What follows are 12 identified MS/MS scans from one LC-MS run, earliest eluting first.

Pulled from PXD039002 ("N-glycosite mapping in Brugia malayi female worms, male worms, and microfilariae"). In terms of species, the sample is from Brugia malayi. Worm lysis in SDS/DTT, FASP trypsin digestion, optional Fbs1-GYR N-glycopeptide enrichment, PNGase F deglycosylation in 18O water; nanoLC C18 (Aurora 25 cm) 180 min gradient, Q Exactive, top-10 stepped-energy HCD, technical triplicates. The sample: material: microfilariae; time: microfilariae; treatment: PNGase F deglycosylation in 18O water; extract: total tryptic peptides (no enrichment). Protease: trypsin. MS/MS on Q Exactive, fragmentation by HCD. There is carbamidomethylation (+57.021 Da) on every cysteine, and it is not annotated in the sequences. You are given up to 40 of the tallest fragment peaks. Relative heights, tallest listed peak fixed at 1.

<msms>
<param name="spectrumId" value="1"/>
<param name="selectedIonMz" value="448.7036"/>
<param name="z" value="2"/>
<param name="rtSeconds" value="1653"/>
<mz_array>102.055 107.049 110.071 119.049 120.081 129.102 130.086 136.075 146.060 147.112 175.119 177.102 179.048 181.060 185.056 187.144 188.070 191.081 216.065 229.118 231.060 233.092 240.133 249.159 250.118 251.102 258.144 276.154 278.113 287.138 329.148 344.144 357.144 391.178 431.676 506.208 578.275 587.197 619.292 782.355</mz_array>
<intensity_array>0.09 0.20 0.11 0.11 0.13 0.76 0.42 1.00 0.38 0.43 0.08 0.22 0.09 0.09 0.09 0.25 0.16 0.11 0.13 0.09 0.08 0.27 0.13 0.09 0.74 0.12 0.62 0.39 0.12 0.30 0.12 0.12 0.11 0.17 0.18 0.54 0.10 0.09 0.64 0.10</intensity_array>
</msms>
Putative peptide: NYLDDEK
Certainty: secure
Peak annotations:
m/z 147.112: y1
m/z 276.154: y2
m/z 391.178: y3
m/z 506.208: y4
m/z 619.292: y5
m/z 782.355: y6
m/z 278.113: b2
m/z 129.102: y1-18
m/z 130.086: y1-17
m/z 258.144: y2-18
m/z 250.118: a2
m/z 229.118: LD internal
m/z 231.060: DD internal
m/z 344.144: LDD internal
m/z 102.055: imm E
m/z 136.075: imm Y

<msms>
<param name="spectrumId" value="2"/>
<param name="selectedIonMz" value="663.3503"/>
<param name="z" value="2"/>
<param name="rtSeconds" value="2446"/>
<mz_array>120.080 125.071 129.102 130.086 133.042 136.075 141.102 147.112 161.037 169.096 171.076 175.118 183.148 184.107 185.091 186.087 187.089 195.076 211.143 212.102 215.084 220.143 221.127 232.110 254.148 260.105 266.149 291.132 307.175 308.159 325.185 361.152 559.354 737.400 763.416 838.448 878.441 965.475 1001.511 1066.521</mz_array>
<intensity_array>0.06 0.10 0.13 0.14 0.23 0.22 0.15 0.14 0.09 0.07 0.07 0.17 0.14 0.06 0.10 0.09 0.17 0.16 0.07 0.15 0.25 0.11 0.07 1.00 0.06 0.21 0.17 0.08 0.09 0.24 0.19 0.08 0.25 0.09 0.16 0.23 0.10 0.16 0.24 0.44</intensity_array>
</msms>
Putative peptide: NPLYTTTTSTVK
Certainty: probable
Peak annotations:
m/z 147.112: y1
m/z 737.400: y7
m/z 838.448: y8
m/z 1001.511: y9
m/z 212.102: b2
m/z 325.185: b3
m/z 129.102: y1-18
m/z 130.086: y1-17
m/z 195.076: b2-17
m/z 307.175: b3-18
m/z 308.159: b3-17
m/z 184.107: a2
m/z 136.075: imm Y

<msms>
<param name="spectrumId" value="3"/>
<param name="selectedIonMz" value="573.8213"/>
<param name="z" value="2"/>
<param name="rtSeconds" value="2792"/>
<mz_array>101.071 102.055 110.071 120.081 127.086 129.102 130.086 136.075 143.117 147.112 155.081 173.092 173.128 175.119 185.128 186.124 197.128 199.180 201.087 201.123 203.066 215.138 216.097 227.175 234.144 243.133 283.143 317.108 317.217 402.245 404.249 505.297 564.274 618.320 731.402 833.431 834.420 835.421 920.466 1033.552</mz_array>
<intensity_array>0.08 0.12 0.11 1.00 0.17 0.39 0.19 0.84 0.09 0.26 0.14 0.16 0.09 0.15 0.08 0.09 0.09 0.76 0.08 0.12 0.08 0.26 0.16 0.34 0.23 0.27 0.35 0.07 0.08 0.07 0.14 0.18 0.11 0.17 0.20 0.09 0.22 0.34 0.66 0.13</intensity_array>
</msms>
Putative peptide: ILSDNVTGISK
Certainty: secure
Peak annotations:
m/z 147.112: y1
m/z 234.144: y2
m/z 404.249: y4
m/z 505.297: y5
m/z 833.431: y8
m/z 920.466: y9
m/z 1033.552: y10
m/z 227.175: b2
m/z 129.102: y1-18
m/z 130.086: y1-17
m/z 199.180: a2
m/z 317.108: SDN internal

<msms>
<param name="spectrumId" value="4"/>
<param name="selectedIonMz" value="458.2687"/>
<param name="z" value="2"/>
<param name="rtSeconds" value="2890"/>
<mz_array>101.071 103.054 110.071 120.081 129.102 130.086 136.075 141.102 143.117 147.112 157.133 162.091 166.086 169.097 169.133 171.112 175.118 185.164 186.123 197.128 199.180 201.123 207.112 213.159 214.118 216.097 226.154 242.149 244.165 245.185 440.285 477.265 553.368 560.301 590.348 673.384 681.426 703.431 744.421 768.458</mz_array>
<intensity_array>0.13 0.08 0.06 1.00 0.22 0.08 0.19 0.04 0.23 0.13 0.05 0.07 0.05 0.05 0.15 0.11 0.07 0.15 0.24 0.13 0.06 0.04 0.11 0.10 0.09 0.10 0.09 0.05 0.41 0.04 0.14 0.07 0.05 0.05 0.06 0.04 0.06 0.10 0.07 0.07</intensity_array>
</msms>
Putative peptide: FSQIPVPK
Certainty: secure
Peak annotations:
m/z 147.112: y1
m/z 244.165: y2
m/z 440.285: y4
m/z 553.368: y5
m/z 681.426: y6
m/z 768.458: y7
m/z 129.102: y1-18
m/z 130.086: y1-17
m/z 226.154: y2-18
m/z 207.112: a2
m/z 169.133: PV-28 internal
m/z 197.128: PV internal
m/z 216.097: SQ internal
m/z 242.149: QI internal
m/z 101.071: imm Q
m/z 120.081: imm F

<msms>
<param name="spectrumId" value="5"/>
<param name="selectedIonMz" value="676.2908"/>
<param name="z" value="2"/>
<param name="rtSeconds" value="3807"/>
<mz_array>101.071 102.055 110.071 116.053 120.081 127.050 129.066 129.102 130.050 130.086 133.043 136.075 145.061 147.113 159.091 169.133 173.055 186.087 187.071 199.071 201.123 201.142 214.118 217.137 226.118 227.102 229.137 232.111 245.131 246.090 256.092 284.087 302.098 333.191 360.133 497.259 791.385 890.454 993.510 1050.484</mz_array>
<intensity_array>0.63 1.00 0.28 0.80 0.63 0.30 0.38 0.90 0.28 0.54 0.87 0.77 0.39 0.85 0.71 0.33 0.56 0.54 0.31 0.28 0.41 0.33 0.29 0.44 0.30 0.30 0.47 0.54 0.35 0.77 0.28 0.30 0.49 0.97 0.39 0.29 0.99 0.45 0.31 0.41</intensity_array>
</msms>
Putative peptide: DGECVNMNVWK
Certainty: secure
Peak annotations:
m/z 147.113: y1
m/z 333.191: y2
m/z 791.385: y6
m/z 890.454: y7
m/z 1050.484: y8
m/z 173.055: b2
m/z 302.098: b3
m/z 129.102: y1-18
m/z 130.086: y1-17
m/z 284.087: b3-18
m/z 145.061: a2
m/z 360.133: NMN internal
m/z 102.055: imm E
m/z 133.043: imm C(cam)
m/z 159.091: imm W

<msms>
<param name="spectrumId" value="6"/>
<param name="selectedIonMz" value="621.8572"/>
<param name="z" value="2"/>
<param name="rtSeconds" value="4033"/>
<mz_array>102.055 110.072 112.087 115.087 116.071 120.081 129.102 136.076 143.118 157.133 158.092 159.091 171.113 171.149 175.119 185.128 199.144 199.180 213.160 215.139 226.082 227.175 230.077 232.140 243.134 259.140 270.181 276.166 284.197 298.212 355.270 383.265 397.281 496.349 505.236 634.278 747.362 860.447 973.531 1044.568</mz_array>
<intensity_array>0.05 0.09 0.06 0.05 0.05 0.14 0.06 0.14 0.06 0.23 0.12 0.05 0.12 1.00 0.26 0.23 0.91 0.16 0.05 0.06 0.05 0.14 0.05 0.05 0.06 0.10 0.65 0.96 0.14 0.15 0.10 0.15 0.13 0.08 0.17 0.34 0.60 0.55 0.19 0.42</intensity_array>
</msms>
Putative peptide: VVALLLENDTR
Certainty: secure
Peak annotations:
m/z 175.119: y1
m/z 276.166: y2
m/z 505.236: y4
m/z 634.278: y5
m/z 747.362: y6
m/z 860.447: y7
m/z 973.531: y8
m/z 1044.568: y9
m/z 199.144: b2
m/z 270.181: b3
m/z 383.265: b4
m/z 496.349: b5
m/z 158.092: y1-17
m/z 259.140: y2-17
m/z 171.149: a2
m/z 355.270: a4
m/z 143.118: VA-28 internal
m/z 157.133: AL-28 internal
m/z 171.113: VA internal
m/z 185.128: AL internal
m/z 199.180: LL-28 internal
m/z 215.139: LE-28 internal
m/z 227.175: LL internal
m/z 230.077: ND internal
m/z 243.134: LE internal
m/z 284.197: VAL internal
m/z 298.212: ALL internal
m/z 397.281: VALL internal
m/z 102.055: imm E
m/z 112.087: imm R-17

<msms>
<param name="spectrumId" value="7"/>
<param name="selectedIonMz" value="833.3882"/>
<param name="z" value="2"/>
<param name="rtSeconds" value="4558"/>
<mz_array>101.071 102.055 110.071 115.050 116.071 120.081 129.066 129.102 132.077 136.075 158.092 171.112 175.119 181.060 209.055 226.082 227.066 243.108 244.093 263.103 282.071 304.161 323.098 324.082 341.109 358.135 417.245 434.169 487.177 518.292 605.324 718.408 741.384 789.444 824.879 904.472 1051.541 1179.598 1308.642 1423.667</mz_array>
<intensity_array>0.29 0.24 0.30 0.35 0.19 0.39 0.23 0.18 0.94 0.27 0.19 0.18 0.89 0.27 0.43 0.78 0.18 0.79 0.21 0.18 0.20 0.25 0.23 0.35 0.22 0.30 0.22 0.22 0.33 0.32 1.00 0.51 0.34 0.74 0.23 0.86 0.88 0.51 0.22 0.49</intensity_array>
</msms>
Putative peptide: NQDEQFDALSTLER
Certainty: secure
Peak annotations:
m/z 175.119: y1
m/z 304.161: y2
m/z 417.245: y3
m/z 518.292: y4
m/z 605.324: y5
m/z 718.408: y6
m/z 789.444: y7
m/z 904.472: y8
m/z 1051.541: y9
m/z 1179.598: y10
m/z 1308.642: y11
m/z 1423.667: y12
m/z 243.108: b2
m/z 358.135: b3
m/z 487.177: b4
m/z 158.092: y1-17
m/z 226.082: b2-17
m/z 341.109: b3-17
m/z 824.879: prec-17(2+)
m/z 244.093: QD internal
m/z 263.103: FD internal
m/z 101.071: imm Q
m/z 102.055: imm E
m/z 120.081: imm F

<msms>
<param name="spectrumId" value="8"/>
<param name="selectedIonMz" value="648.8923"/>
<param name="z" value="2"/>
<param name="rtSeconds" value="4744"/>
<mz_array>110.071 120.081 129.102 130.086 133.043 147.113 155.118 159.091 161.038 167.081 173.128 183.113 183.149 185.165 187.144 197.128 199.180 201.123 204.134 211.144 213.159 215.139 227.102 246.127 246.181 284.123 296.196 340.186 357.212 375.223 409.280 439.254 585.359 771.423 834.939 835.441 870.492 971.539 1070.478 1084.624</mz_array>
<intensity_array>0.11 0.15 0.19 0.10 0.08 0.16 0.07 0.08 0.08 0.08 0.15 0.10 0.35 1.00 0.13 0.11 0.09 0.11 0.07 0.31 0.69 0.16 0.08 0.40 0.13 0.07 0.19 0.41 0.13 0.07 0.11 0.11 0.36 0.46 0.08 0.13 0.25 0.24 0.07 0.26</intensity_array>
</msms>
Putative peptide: IVLTVGEPLEVK
Certainty: secure
Peak annotations:
m/z 147.113: y1
m/z 246.181: y2
m/z 375.223: y3
m/z 585.359: y5
m/z 771.423: y7
m/z 870.492: y8
m/z 971.539: y9
m/z 1084.624: y10
m/z 213.159: b2
m/z 129.102: y1-18
m/z 130.086: y1-17
m/z 357.212: y3-18
m/z 409.280: b4-18
m/z 185.165: a2
m/z 173.128: TV-28 internal
m/z 183.113: TV-18 internal
m/z 183.149: PL-28 internal
m/z 187.144: LT-28 internal
m/z 197.128: LT-18 internal
m/z 201.123: TV internal
m/z 211.144: PL internal
m/z 215.139: LT internal
m/z 227.102: EP internal
m/z 284.123: GEP internal
m/z 340.186: EPL internal
m/z 439.254: PLEV internal

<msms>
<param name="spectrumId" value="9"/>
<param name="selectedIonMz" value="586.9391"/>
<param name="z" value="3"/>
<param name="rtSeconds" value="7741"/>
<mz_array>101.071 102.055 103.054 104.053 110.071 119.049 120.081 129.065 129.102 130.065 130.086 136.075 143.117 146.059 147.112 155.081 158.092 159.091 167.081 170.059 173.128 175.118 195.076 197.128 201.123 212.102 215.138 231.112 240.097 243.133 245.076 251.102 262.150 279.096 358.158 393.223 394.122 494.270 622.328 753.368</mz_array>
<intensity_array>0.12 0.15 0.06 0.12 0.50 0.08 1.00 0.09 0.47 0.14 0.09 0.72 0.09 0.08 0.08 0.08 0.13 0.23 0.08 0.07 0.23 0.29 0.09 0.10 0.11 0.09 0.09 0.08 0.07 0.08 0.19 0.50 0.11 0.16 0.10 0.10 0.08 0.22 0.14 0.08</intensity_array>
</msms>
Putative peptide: DYDELLEQMQTAFR
Certainty: secure
Peak annotations:
m/z 175.118: y1
m/z 393.223: y3
m/z 494.270: y4
m/z 622.328: y5
m/z 753.368: y6
m/z 279.096: b2
m/z 394.122: b3
m/z 158.092: y1-17
m/z 251.102: a2
m/z 215.138: EL-28 internal
m/z 243.133: EL internal
m/z 245.076: DE internal
m/z 358.158: DEL internal
m/z 101.071: imm Q
m/z 102.055: imm E
m/z 104.053: imm M
m/z 120.081: imm F
m/z 136.075: imm Y

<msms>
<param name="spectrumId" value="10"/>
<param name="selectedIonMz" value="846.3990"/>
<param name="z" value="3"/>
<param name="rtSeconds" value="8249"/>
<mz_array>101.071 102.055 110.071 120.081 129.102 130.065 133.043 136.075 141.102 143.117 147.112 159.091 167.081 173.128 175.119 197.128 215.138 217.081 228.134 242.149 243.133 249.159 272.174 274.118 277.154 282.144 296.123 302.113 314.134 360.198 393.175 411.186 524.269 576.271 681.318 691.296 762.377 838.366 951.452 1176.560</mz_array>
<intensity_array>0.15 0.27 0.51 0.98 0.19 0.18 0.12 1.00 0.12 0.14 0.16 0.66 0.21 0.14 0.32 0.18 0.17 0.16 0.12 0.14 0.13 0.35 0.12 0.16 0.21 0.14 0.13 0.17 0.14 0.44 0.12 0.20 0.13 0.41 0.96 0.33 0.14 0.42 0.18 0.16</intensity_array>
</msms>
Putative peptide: YLADWIIDGEPPSELFDTDANR
Certainty: probable
Peak annotations:
m/z 175.119: y1
m/z 360.198: y3
m/z 576.271: y5
m/z 691.296: y6
m/z 838.366: y7
m/z 951.452: y8
m/z 681.318: y12(2+)
m/z 277.154: b2
m/z 762.377: b6
m/z 1176.560: b10
m/z 249.159: a2
m/z 215.138: EL-28 internal
m/z 217.081: SE internal
m/z 243.133: EL internal
m/z 274.118: DW-28 internal
m/z 282.144: PPS internal
m/z 296.123: PSE-18 internal
m/z 302.113: DW internal
m/z 314.134: PSE internal
m/z 411.186: EPPS internal
m/z 524.269: PPSEL internal
m/z 102.055: imm E
m/z 120.081: imm F
m/z 136.075: imm Y
m/z 159.091: imm W

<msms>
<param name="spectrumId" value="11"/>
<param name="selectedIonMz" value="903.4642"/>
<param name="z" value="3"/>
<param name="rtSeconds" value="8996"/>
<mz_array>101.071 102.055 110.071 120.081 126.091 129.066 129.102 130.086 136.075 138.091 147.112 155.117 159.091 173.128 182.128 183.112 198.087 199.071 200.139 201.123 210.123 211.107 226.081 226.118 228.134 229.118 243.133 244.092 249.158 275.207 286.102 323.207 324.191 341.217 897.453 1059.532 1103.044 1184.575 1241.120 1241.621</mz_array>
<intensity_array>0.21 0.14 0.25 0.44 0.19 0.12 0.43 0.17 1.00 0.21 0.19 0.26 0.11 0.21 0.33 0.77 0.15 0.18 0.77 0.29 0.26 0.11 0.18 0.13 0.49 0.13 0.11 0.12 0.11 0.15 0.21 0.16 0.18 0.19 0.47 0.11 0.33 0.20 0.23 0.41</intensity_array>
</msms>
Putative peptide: QVLYSDTVQSLSDLENAIENVDKK
Certainty: probable
Peak annotations:
m/z 147.112: y1
m/z 275.207: y2
m/z 1059.532: y19(2+)
m/z 1103.044: y20(2+)
m/z 1184.575: y21(2+)
m/z 1241.120: y22(2+)
m/z 228.134: b2
m/z 341.217: b3
m/z 129.102: y1-18
m/z 130.086: y1-17
m/z 210.123: b2-18
m/z 211.107: b2-17
m/z 323.207: b3-18
m/z 324.191: b3-17
m/z 101.071: a1
m/z 200.139: a2
m/z 897.453: prec-18(3+)
m/z 173.128: TV-28 internal
m/z 183.112: TV-18 internal
m/z 201.123: TV internal
m/z 226.081: EN-18 internal
m/z 229.118: DL internal
m/z 243.133: LE internal
m/z 244.092: EN internal
m/z 102.055: imm E
m/z 136.075: imm Y
m/z 1241.621: y22(2+) iso1

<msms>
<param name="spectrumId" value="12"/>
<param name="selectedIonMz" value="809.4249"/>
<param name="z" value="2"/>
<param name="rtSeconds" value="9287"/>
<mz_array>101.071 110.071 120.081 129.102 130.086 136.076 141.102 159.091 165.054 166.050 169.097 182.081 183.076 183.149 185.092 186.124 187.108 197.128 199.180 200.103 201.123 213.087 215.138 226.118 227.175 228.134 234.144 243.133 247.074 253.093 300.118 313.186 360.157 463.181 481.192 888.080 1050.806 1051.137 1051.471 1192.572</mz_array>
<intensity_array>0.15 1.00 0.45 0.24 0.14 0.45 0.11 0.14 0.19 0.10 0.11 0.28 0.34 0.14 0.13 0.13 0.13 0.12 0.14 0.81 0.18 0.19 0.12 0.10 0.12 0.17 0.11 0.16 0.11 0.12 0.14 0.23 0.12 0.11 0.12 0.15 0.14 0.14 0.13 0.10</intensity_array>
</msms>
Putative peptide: AQIIMDVLEELESK
Certainty: probable
Peak annotations:
m/z 234.144: y2
m/z 1192.572: y10
m/z 200.103: b2
m/z 313.186: b3
m/z 129.102: y1-18
m/z 130.086: y1-17
m/z 183.076: b2-17
m/z 360.157: IMD internal
m/z 101.071: imm Q